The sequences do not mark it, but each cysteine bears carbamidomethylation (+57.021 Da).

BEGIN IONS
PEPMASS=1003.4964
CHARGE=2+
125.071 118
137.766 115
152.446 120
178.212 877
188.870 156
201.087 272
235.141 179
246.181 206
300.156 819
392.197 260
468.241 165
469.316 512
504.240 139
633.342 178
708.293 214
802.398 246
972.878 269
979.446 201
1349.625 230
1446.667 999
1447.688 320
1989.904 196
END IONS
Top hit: AEVLFPGDVVTGLGDGNW[+31.9898]K (doubtful)
What each peak is: 201.09 [b2], 300.16 [b3], 468.24 [int PGDVV], 708.29 [y6], 979.45 [y9], 1349.63 [y13], 1446.67 [y14]

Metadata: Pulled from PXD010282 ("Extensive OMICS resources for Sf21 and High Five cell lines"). The study covers Spodoptera frugiperda and Trichoplusia ni. Enzyme: trypsin. Multiply charged fragments may be listed at their singly charged m/z, since the data were charge-deconvoluted.